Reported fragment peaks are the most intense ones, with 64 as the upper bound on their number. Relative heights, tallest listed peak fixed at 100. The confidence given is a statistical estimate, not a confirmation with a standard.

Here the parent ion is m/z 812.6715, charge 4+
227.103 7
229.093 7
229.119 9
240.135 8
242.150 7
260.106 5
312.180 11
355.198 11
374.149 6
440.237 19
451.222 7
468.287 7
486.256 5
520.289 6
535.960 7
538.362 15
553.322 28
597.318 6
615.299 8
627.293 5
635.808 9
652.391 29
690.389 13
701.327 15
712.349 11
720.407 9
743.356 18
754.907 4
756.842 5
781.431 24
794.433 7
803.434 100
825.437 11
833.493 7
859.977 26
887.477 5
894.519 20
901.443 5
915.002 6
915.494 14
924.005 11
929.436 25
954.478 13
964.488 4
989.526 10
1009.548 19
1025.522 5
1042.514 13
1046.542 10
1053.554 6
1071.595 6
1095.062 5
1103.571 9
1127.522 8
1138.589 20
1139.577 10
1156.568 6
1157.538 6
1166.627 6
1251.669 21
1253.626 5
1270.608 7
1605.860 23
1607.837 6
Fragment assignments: 312.180 y2 +HR; 440.237 y3 +Q; 553.322 y4 +I; 652.391 y5 +V; 781.431 y6 +E; 894.519 y7 +L; 1009.548 y8 +D; 1138.589 y9 +E; 1251.669 y10 +L; 690.389 y11^2 +K; 754.907 y12^2 +E; 1605.860 y13 +P; 803.434 y13^2; 535.960 y13^3; 859.977 y14^2 +I; 924.005 y15^2 +Q; 989.526 y16^2 +M; 1046.542 y17^2 +N; 1103.571 y18^2 +N; 229.119 b2 +ID; 486.256 b4 +EK; 615.299 b5 +E; 743.356 b6 +Q; 929.436 b7 +W; 1042.514 b8 +L; 1156.568 b9 +N; 1270.608 b10 +N; 635.808 b10^2; 701.327 b11^2 +M; 794.433 y13-H2O^2; 915.002 y15-H2O^2; 915.494 y15-NH3^2; 1095.062 y18-NH3^2; 627.293 b10-NH3^2; 756.842 b12-NH3^2; 901.443 a7; 227.103 int(PE); 229.093 int(NN); 242.150 int(QI); 260.106 int(MQ); 355.198 int(PEK); 374.149 int(NMQ); 712.349 int(PEKLED)
First choice: IDEKEQWLNNMQIPEKLEDLEVIQHR
Certainty: firm, 99%
Alternatives: none found
Mods: none | Formula: C142H227N39O46S | Calculated mass: 3246.6343 Da | Precursor mass error: +6.9 ppm | Intensity explained: 80% | Bond coverage: 22 of 25 | Protein: Spectrin beta chain, non-erythrocytic 1 (SPTBN1, Q01082) | Residues: 865-890 | Taxon: Homo sapiens | Observed mass: 3246.657 Da | Order not fixed by the main ion series: I1-D2, E3-K4, H25-R26

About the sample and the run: Biological source: Homo sapiens. Sample conditions: material: lung tissue; clinical group: adjacent non-malignant lung tissue; method: nanoLC-MS/MS, Q Exactive Plus, data-dependent, label-free. Peptide fragmentation: HCD.